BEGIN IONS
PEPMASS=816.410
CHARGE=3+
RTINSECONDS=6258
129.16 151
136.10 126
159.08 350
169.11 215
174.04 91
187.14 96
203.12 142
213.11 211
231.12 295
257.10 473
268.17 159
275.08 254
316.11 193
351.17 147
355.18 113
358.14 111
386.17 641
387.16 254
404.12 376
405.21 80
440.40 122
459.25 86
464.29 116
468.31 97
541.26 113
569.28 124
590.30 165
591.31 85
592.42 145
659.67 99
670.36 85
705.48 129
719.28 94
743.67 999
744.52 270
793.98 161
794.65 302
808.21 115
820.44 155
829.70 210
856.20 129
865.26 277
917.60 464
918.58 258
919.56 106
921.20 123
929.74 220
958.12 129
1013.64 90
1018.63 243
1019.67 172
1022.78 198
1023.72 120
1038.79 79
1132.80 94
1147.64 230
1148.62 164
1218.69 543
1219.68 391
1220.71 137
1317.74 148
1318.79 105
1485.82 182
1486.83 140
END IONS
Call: [Acetyl]-MTEWEAATPAVAETPDIKLFGK
Estimated probability: 0.99
Modified residues: acetylation on the N-terminus; Chemical formula: C111H171N25O35S; Intensity explained: 68%; Cleavages seen: 18 of 21; Protein: Small ribosomal subunit protein uS7 (Rps5, P97461); Organism: Mus musculus
Labelled peaks: immonium W at 159.08; b1 at 174.04; y2-NH3 at 187.14; b2-H2O at 257.10; b2 at 275.08; y3 at 351.17; b3-H2O at 386.17; b3 at 404.12; b3 M+1 at 405.21; y8++ at 459.25; y4 at 464.29; b4 at 590.30; b4 M+1 at 591.31; y5 at 592.42; y12++ at 659.67; y6 at 705.48; b5 at 719.28; y14++ at 743.67; y15++ at 793.98; y7 at 820.44; y16++ at 829.70; y17++ at 865.26; y8 at 917.60; y8 M+1 at 918.58; y18++ at 929.74; y19-H2O++ at 1013.64; y9 at 1018.63; y9 M+1 at 1019.67; y19++ at 1022.78; y10 at 1147.64; y10 M+1 at 1148.62; y11 at 1218.69; y11 M+1 at 1219.68; y12 at 1317.74; y12 M+1 at 1318.79; y14 at 1485.82; y14 M+1 at 1486.83

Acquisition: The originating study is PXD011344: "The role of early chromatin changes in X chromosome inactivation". This sample is of Mus musculus origin. Sample conditions: strain: TX1072 female embryonic stem cell line or derived clone; material: embryonic stem cell nuclear extract; extract: anti-FLAG immunoprecipitation, on-bead digest. The peptides result from digestion with trypsin. The instrument in this experiment was Orbitrap Fusion; ions were fragmented by HCD. Fragments were measured at unit resolution, so match them within 0.5 m/z.